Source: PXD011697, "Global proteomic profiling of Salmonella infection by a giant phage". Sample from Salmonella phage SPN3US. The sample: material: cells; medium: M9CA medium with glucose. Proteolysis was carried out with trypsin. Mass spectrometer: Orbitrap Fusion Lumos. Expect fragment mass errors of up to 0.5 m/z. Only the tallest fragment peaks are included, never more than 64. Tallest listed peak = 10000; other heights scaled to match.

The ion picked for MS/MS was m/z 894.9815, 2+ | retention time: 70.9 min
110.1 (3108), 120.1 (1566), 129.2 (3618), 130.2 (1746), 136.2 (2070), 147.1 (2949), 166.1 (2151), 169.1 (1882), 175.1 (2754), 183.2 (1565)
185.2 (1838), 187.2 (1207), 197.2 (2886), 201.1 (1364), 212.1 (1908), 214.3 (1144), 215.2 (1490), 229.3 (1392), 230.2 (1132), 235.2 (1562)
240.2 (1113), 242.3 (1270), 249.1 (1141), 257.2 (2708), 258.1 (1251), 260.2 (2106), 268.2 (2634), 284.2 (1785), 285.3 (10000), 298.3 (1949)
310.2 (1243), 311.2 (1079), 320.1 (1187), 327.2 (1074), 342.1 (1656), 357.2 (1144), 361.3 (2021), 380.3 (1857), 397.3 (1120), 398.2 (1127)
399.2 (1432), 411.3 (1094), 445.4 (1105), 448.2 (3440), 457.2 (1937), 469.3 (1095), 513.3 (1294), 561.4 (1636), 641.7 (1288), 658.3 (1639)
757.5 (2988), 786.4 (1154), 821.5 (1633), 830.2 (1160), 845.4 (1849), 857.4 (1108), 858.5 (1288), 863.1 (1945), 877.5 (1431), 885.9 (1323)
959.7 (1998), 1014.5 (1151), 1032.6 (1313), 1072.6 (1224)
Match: FHGDM[Oxidation]LLTTPVISTLK - very high, 99%
PTMs: oxidation on M5 | Chemical formula: C81H133N19O24S | Calculated monoisotopic mass: 1787.9492 Da | Mass error: -0.4 ppm | Backbone bonds with an ion: 13 of 15 | Precursor neutral mass: 1787.948 Da | Order not fixed by the main ion series: M5-L6, P10-V11
Marked peaks: 110.1 (imm. H), 129.2 (y1-H2O), 147.1 (y1), 257.2 (a2), 260.2 (y2), 285.3 (b2), 342.1 (b3), 361.3 (y3), 448.2 (y4), 457.2 (b4), 561.4 (y5), 757.5 (y7), 821.5 (y15++), 858.5 (y8), 885.9 (p-H2O++), 959.7 (y9), 1014.5 (b9-H2O), 1032.6 (b9), 1072.6 (y10)